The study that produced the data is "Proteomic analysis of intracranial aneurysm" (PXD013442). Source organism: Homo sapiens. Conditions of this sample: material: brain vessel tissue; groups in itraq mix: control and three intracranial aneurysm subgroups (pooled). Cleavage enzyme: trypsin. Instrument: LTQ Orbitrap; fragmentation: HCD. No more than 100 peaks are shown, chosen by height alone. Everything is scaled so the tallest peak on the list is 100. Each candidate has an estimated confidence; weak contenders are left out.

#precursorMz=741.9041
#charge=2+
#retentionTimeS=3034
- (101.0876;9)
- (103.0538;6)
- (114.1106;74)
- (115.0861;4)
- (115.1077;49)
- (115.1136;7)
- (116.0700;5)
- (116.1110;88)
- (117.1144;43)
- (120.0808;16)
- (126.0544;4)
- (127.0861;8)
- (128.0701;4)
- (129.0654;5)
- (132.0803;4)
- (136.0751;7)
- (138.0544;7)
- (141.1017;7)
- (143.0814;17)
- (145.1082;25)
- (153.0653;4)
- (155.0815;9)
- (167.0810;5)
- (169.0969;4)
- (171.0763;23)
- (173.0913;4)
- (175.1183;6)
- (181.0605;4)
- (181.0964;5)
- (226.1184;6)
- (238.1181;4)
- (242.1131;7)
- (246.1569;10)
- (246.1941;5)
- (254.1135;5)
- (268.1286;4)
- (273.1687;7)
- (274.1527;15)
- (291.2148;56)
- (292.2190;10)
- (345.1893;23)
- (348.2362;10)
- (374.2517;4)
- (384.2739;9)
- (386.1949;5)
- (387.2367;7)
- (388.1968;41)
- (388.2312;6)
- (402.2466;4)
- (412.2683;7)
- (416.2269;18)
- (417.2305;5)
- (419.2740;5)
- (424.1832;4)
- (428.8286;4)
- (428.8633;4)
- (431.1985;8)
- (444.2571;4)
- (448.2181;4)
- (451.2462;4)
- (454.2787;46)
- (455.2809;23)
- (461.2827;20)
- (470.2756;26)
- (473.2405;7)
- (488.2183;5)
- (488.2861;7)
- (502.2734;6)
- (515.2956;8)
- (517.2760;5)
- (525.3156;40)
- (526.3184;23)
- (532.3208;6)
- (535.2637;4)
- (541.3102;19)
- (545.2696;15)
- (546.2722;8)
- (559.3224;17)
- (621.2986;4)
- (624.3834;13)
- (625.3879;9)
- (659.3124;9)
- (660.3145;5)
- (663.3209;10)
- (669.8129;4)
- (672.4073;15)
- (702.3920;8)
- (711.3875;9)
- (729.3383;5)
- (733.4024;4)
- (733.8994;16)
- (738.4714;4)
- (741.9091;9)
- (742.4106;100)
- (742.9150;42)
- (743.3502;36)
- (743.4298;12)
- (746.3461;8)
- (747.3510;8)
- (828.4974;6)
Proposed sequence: (+144.10)-EAAENSLVAYK(+144.10)
Confidence: 99%
Modified residues: an iTRAQ 4-plex tag on the N-terminus and an iTRAQ 4-plex tag on K11
Molecular formula: C60[13C]6H107N15[15N]2O21
Monoisotopic mass: 1481.7969 Da
Protein match: 14-3-3 protein epsilon (YWHAE, P62258)
Location: 143-153
Protein's organism: Homo sapiens
Residues whose order the peaks leave open: none
Marked peaks: 291.2148 [y1] | 454.2787 [y2] | 525.3156 [y3] | 624.3834 [y4] | 274.1527 [b1] | 345.1893 [b2] | 416.2269 [b3] | 545.2696 [b4] | 659.3124 [b5] | 746.3461 [b6] | 246.1569 [a1] | 388.2312 [a3] | 517.2760 [a4] | 741.9091 [precursor++] | 136.0751 [imm(Y)] | 145.1082 [cleaved tag] | 114.1106 [reporter ion] | 115.1077 [reporter ion] | 115.1136 [reporter ion] | 116.1110 [reporter ion] | 117.1144 [reporter ion] | 292.2190 [y1 isotope] | 417.2305 [b3 isotope] | 455.2809 [y2 isotope] | 526.3184 [y3 isotope] | 546.2722 [b4 isotope] | 625.3879 [y4 isotope] | 660.3145 [b5 isotope]